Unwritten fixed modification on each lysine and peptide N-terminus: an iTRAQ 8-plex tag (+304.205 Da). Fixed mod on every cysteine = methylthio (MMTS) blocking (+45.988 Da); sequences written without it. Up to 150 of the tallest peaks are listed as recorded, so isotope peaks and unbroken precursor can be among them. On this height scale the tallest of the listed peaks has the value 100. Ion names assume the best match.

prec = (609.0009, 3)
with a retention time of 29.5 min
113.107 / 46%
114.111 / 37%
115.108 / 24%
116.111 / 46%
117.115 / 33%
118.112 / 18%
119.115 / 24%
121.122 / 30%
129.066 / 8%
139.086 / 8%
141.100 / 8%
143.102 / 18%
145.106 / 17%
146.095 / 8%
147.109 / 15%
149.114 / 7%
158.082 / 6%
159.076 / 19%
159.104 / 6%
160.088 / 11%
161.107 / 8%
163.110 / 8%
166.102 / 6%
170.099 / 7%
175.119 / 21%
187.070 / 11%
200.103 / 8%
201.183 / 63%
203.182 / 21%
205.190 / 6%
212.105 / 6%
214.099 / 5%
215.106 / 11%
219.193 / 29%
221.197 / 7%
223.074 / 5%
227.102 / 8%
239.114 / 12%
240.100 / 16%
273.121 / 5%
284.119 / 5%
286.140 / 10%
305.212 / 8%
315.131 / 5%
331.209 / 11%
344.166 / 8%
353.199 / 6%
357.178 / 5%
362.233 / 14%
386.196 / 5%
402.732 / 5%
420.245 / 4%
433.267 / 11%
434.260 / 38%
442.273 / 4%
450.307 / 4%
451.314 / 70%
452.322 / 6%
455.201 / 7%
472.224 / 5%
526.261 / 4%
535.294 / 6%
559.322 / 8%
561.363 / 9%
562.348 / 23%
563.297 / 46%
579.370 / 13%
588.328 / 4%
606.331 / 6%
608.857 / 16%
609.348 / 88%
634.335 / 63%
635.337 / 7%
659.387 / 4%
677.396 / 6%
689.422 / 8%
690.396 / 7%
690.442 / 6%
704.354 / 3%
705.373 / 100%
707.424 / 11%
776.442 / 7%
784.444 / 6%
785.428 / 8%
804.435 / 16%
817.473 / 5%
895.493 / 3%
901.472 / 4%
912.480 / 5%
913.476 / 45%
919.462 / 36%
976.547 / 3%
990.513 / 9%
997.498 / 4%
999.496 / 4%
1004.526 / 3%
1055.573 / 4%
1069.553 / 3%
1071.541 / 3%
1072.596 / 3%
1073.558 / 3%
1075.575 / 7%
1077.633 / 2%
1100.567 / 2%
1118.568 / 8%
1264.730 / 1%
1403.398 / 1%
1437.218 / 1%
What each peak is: b4 = 705.37; y1 = 451.31; b3 = 634.34; reporter ion = 113.11; reporter ion = 116.11; b2 = 563.30; b1 = 434.26; reporter ion = 114.11; b6 = 919.46; reporter ion = 117.12; reporter ion = 121.12; reporter ion = 115.11; reporter ion = 119.12; y2-17 = 562.35; internal DA-28 = 159.08; reporter ion = 118.11; b5 = 804.44; y2 = 579.37; y3 = 707.42; internal DA = 187.07; internal AVD = 286.14; y2-18 = 561.36; b7 = 990.51; tag ion = 305.21; internal AQ = 200.10; b8 = 1118.57; y3-18 = 689.42; b3 iso1 = 635.34; y3-17 = 690.40; a5 = 776.44; a2 = 535.29; y1 iso1 = 452.32; a3 = 606.33; internal DAQ = 315.13; internal AAVD = 357.18; b6-18 = 901.47; y6-17 = 1004.53; b8-18 = 1100.57
Potential peptides:
#1 EEAAVDAQQQK: secure
PTMs: only the fixed ones
Elemental formula: C63[13C]14H129N21[15N]2O27
Mass error: -1.6 ppm
Bonds covered: 10 of 10
Protein's organism: Homo sapiens
Precursor neutral mass: 1823.981 Da

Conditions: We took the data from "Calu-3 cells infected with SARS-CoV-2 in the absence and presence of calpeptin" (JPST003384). This one is from Homo sapiens. Recorded for this sample: strain: Calu-3; material: cells. Protease: trypsin. These spectra were measured on TripleTOF 5600.